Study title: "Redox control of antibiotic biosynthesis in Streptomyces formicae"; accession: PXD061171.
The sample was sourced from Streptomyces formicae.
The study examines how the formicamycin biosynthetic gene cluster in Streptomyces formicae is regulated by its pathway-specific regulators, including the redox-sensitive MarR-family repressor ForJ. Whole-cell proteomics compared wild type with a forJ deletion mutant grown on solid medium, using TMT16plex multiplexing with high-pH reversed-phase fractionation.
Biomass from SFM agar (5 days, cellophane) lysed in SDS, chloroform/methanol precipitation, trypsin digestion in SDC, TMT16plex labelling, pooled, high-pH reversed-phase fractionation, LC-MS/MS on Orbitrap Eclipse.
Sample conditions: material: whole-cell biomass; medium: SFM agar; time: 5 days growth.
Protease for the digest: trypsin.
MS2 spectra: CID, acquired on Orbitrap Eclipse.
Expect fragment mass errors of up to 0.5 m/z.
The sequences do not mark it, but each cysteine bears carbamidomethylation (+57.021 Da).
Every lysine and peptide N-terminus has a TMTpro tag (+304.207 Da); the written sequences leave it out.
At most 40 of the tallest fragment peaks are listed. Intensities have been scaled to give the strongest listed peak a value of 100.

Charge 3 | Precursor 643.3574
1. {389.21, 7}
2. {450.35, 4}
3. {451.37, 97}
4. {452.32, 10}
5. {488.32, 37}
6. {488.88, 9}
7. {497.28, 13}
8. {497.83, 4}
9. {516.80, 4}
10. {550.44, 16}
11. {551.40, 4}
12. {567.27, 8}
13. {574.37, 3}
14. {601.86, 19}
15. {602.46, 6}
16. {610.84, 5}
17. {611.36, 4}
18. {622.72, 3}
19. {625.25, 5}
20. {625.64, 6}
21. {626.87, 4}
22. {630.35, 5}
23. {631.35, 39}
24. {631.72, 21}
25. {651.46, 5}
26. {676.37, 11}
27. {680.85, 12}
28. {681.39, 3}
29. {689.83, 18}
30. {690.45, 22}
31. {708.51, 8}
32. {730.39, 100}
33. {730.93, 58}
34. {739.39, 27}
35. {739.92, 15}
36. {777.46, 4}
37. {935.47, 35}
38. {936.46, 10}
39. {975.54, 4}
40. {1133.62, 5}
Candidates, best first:
  QSGVSGDPTSGTVK - 99%
Mods: only the fixed ones; Molecular formula: C69[13C]14H140N18[15N]4O29; Calculated mass: 1927.0508 Da; Bonds covered: 7 of 13; From protein: Secreted protein (KY5_7878, A0A291QN11); Location: 158-171; Precursor neutral mass: 1927.050 Da
Peak identities: 451.37 = y1; 452.32 = y1 13C; 488.32 = y7-H2O(2+); 497.28 = y7(2+); 516.80 = b8(2+); 550.44 = y2; 551.40 = y2 13C; 567.27 = b9(2+); 574.37 = y9-H2O(2+); 601.86 = b10-H2O(2+); 610.84 = b10(2+); 630.35 = b11-H2O(2+); 651.46 = y3; 676.37 = b4 or y11(2+); 680.85 = b12-H2O(2+); 689.83 = b12(2+); 708.51 = y4; 730.39 = b13-H2O(2+); 739.39 = b13(2+) or y13-H2O(2+); 777.46 = y5-H2O; 935.47 = b7; 936.46 = b7 13C; 1133.62 = b9